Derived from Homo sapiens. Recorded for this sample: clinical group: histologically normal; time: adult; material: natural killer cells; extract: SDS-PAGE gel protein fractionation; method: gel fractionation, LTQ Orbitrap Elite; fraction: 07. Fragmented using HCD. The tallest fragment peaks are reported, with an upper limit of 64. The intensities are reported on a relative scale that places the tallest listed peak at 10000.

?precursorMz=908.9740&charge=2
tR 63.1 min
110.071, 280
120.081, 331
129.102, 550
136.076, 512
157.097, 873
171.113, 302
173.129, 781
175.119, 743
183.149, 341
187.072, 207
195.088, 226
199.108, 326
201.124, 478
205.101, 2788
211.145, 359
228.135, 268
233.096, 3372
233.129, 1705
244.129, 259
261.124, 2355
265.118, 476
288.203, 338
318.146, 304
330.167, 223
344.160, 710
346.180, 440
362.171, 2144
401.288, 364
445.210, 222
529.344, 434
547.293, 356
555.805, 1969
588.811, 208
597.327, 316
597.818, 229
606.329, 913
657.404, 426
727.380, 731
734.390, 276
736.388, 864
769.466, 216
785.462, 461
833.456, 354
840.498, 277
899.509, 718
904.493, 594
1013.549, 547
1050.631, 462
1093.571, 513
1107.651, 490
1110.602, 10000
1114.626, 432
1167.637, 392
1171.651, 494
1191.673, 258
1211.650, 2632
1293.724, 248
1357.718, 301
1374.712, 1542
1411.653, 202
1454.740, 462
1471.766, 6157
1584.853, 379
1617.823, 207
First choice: TMLPYTPNNQQQLLR
Confidence: firm
Modified residues: none
Calculated monoisotopic mass: 1815.9302 Da
Matched intensity: 82%
Cleavages seen: 13 of 14
From protein: Signal-induced proliferation-associated protein 1 (SIPA1, Q96FS4)
Measured neutral mass: 1815.933 Da
Order not shown by the fragments: T1-M2
Ions assigned: immonium Y (136.08), TP-CO internal (171.11), y1+ (175.12), LP-CO internal (183.15), TP internal (199.11), a2+ (205.10), LP internal (211.15), b2+ (233.10), PY-CO internal (233.13), PY internal (261.12), YT internal (265.12), y2+ (288.20), PYT-H2O internal (344.16), b3+ (346.18), PYT internal (362.17), y3+ (401.29), y4+ (529.34), y9-NH3++ (547.29), y9++ (555.81), y10-H2O++ (597.33), y10-NH3++ (597.82), y10++ (606.33), y5+ (657.40), y12-H2O++ (727.38), y12++ (736.39), y6+ (785.46), y7+ (899.51), y8+ (1013.55), y9-NH3+ (1093.57), y9+ (1110.60), y10+ (1211.65), y11+ (1374.71), y12-NH3+ (1454.74), y12+ (1471.77), y13+ (1584.85)